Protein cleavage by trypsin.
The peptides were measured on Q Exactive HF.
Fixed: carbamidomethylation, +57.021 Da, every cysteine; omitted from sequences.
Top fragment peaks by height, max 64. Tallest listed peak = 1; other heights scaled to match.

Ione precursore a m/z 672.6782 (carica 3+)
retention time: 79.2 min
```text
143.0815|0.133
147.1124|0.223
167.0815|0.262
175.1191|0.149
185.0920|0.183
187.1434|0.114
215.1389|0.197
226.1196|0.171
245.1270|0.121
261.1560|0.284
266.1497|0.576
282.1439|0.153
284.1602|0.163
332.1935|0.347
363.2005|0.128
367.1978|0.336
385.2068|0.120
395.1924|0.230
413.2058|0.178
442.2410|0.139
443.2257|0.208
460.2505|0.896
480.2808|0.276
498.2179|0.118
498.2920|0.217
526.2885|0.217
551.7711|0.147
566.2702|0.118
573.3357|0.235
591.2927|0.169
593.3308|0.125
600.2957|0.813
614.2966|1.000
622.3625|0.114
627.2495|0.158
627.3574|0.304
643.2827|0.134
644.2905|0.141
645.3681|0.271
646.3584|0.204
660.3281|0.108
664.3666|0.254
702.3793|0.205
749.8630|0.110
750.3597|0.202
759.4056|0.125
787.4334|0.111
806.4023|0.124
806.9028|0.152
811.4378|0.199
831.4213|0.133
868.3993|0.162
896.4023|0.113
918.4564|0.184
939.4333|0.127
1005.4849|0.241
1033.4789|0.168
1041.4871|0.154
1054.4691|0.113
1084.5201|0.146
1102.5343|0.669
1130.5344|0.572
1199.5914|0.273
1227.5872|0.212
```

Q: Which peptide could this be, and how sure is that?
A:
- ATPSVTLFPPSSEELQANK (good, 90%)

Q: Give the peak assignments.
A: 147.1124 y1; 261.1560 y2; 266.1497 internal PSV-H2O; 282.1439 internal PPS; 284.1602 internal PSV; 332.1935 y3; 385.2068 internal TPSV; 442.2410 y4-H2O; 443.2257 y4-NH3; 460.2505 y4; 498.2179 internal PPSSE; 498.2920 internal PSVTL; 551.7711 y10++; 573.3357 y5; 591.2927 y11-H2O++; 600.2957 y11++; 702.3793 y6; 831.4213 y7; 918.4564 y8; 1005.4849 y9; 1084.5201 y10-H2O; 1102.5343 y10; 1199.5914 y11

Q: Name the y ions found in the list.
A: y1, y2, y3, y4, y5, y6, y7, y8, y9, y10 and y11.